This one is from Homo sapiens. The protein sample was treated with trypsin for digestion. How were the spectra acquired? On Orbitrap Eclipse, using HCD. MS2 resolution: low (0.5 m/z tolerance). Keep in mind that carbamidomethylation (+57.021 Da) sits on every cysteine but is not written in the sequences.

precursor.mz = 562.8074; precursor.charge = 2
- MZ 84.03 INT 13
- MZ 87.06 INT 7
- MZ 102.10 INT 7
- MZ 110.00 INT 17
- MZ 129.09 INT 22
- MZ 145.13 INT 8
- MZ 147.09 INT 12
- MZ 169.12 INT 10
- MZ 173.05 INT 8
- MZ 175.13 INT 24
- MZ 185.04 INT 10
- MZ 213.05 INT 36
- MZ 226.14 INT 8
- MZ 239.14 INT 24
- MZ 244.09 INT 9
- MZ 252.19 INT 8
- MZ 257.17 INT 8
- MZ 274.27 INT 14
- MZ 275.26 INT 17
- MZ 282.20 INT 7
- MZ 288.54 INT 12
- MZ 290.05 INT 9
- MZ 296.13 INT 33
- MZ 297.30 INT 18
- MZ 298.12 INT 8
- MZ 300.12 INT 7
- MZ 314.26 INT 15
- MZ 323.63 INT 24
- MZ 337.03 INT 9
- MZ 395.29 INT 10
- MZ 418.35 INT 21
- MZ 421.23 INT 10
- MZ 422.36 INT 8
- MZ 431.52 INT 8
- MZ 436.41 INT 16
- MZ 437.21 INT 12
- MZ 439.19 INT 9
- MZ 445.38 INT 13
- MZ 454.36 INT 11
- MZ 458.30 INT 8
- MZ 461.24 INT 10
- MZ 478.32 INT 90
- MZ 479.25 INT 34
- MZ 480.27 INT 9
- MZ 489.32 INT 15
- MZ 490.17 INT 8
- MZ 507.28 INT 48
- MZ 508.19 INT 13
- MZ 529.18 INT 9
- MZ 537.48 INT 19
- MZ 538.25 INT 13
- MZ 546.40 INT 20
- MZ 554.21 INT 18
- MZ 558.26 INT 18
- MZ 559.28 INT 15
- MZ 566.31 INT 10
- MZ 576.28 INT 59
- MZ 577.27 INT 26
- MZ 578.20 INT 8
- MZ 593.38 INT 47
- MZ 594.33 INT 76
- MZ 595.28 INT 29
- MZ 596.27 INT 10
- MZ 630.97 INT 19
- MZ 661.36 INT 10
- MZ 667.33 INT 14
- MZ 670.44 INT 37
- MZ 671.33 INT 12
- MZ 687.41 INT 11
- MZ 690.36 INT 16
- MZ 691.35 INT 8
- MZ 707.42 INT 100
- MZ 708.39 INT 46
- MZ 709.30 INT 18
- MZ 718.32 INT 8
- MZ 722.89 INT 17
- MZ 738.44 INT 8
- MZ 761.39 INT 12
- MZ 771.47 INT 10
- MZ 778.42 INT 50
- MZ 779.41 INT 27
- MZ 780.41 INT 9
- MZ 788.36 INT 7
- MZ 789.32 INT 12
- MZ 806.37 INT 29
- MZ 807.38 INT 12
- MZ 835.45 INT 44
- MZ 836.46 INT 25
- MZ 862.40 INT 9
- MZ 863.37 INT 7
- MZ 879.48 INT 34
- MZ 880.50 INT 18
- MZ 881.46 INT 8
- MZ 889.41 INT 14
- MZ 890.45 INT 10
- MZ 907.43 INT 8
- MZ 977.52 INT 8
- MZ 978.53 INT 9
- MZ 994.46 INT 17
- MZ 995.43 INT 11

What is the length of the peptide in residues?
11 amino acid residues.

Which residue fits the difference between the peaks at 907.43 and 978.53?
Between the peaks lies a gap of 71.10, matching alanine (A), for which the residue mass is 71.04.

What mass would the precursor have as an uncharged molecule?
1123.600 Da; that is (m/z − 1.00728) times 2.

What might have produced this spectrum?
APQQPGKEAAK
Estimated confidence: probable
Other candidates: n/a

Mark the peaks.
m/z 147.09: y1+
m/z 418.35: y4+
m/z 546.40: y5+
m/z 169.12: b2+
m/z 707.42: b7+
m/z 907.43: b9+
m/z 978.53: b10+
m/z 129.09: y1-H2O+
m/z 690.36: b7-NH3+
m/z 889.41: b9-H2O+
m/z 691.35: b7-NH3+ isotope
m/z 708.39: b7+ isotope

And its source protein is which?
Msx2-interacting protein (SPEN, Q96T58), residues 3225 to 3235.

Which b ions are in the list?
b2, b7, b9 and b10.